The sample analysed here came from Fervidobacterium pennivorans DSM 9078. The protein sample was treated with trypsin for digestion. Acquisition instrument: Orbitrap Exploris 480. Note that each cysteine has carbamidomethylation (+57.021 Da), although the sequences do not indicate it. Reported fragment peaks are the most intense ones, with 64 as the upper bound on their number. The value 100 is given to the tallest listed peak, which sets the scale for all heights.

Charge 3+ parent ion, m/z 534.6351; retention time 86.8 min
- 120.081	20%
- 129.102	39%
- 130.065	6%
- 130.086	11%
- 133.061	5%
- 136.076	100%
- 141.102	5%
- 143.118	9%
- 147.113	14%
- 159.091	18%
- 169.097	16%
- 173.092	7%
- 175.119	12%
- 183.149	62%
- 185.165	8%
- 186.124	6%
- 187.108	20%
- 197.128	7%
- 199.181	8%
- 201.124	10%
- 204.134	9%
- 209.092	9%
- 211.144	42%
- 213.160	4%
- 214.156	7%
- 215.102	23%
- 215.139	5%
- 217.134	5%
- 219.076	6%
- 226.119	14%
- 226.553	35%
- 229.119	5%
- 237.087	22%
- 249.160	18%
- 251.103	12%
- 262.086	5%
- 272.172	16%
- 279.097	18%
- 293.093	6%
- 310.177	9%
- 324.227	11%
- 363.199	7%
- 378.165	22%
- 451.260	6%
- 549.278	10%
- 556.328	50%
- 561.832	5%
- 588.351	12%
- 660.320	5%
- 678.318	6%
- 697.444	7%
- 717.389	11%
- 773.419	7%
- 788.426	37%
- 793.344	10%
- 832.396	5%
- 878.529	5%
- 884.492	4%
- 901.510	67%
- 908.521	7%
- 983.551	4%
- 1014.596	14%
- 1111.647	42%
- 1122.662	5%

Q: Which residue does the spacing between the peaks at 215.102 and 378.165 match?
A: The gap comes to 163.063. The residue that fits is tyrosine (Y), residue mass 163.063.

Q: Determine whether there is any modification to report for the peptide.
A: Nope.

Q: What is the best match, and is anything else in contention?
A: {"VDYIPILAELRDGK": "99%"}

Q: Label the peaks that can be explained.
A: 129.102 y1-H2O | 130.086 y1-NH3 | 136.076 Imm-Y | 147.113 y1 | 183.149 int(IP-CO) | 186.124 y2-H2O | 187.108 a2 | 204.134 y2 | 211.144 int(IP) | 215.102 b2 | 251.103 int(DY-CO) | 279.097 int(DY) | 324.227 int(IPI) | 378.165 b3 | 451.260 y8^2+ | 556.328 y10^2+ | 588.351 y5 | 717.389 y6 | 788.426 y7 | 884.492 y8-NH3 | 901.510 y8 | 1014.596 y9 | 1111.647 y10

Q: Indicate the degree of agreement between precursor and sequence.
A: Calc. m/z 534.6348, error +0.6 ppm.

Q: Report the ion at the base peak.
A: m/z 136.076 represents Imm-Y, namely the immonium ion of tyrosine.